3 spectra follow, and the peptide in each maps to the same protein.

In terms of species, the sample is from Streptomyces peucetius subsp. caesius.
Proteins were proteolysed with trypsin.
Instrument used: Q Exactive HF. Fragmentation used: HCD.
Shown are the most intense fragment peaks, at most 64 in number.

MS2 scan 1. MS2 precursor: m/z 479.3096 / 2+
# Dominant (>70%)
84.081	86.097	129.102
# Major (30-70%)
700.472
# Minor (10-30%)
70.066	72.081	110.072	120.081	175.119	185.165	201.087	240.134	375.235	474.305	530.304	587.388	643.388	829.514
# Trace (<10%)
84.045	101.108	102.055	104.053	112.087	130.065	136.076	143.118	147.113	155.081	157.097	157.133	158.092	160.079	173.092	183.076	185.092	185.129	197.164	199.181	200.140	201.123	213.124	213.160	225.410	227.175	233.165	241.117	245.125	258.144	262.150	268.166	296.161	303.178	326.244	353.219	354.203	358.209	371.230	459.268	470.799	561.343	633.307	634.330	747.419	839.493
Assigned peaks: 72.081 is imm. V; 84.045 is imm. E-H2O; 84.081 is imm. K-NH3; 86.097 is imm. L/I; 101.108 is a1; 102.055 is imm. E; 112.087 is imm. R-NH3; 158.092 is y1-NH3; 175.119 is y1; 185.165 is LV-CO internal; 199.181 is LL-CO internal; 201.123 is LS internal; 213.160 is LV internal; 227.175 is LL internal; 240.134 is b2-H2O; 241.117 is b2-NH3; 245.125 is y2-NH3; 258.144 is b2; 262.150 is y2; 326.244 is LLV internal; 353.219 is b3-H2O; 354.203 is b3-NH3; 358.209 is y3-NH3; 371.230 is b3; 375.235 is y3; 470.799 is parent-NH3 2+; 474.305 is y4; 587.388 is y5; 700.472 is y6; 829.514 is y7
Candidates, best first:
1. KELLVLSR (confidence 99%)

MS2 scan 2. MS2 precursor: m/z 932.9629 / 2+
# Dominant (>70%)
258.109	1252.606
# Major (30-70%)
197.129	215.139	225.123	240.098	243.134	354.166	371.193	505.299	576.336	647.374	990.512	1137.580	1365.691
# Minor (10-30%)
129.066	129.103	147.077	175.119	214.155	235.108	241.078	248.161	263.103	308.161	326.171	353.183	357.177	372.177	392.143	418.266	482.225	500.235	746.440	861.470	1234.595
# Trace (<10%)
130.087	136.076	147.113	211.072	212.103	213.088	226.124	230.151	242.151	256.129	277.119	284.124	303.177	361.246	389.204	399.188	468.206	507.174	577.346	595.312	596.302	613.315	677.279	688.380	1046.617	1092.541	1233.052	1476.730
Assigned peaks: 129.103 is y1-H2O; 130.087 is y1-NH3; 147.113 is y1; 214.155 is QI-CO internal; 215.139 is a2; 225.123 is b2-H2O; 230.151 is y2-H2O; 235.108 is DF-CO internal; 240.098 is EQ-H2O internal; 242.151 is QI internal; 243.134 is b2; 248.161 is y2; 258.109 is EQ internal; 263.103 is DF internal; 277.119 is FE internal; 353.183 is LEQ-H2O internal; 354.166 is b3-H2O; 357.177 is QID internal; 361.246 is y3; 371.193 is LEQ internal; 372.177 is b3; 392.143 is DFE internal; 418.266 is y4; 482.225 is b4-H2O; 500.235 is b4; 505.299 is y5; 507.174 is DFED internal; 576.336 is y6; 595.312 is b5-H2O; 613.315 is b5; 647.374 is y7; 746.440 is y8; 861.470 is y9; 990.512 is y10; 1137.580 is y11; 1234.595 is y12-H2O; 1252.606 is y12; 1365.691 is y13; 1476.730 is y14-NH3
Candidates, best first:
1. ELEQIDFEDVAASGLTK (confidence 99%)

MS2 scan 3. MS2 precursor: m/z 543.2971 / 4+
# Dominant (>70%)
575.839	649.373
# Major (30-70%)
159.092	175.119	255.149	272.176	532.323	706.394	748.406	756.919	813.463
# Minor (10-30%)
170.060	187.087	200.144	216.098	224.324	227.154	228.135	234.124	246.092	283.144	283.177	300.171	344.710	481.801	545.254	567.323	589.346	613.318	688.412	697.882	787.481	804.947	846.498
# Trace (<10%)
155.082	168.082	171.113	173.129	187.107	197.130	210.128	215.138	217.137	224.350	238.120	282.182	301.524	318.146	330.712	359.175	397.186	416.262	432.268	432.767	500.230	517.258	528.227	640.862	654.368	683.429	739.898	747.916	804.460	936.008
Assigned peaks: 159.092 is imm. W; 171.113 is LG internal; 175.119 is y1; 197.130 is LT-H2O internal; 215.138 is LT internal; 216.098 is TN internal; 228.135 is LGG internal; 246.092 is GGM internal; 272.176 is a2; 300.171 is b2; 359.175 is LGGM internal; 416.262 is y3; 432.268 is y6 2+; 432.767 is y6 2+ isotope; 481.801 is y7 2+; 517.258 is a5; 532.323 is y8 2+; 545.254 is b5; 567.323 is y9-NH3 2+; 575.839 is y9 2+; 640.862 is y10-NH3 2+; 649.373 is y10 2+; 683.429 is y5-NH3; 697.882 is y11-NH3 2+; 706.394 is y11 2+; 747.916 is y12-H2O 2+; 748.406 is y12-NH3 2+; 756.919 is y12 2+; 804.460 is y13-H2O 2+; 804.947 is y13-NH3 2+; 813.463 is y13 2+; 846.498 is y6-NH3; 936.008 is y16 2+
Candidates, best first:
1. WLGGMLTNFSTVYKRLQR (confidence 99%)

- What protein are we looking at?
  Small ribosomal subunit protein uS2 (rpsB, A0ABY6ICF2).

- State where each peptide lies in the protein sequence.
  WLGGMLTNFSTVYKRLQR (96-113), ELEQIDFEDVAASGLTK (116-132), KELLVLSR (133-140).

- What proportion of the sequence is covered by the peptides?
  Coverage 14% (43/300 residues).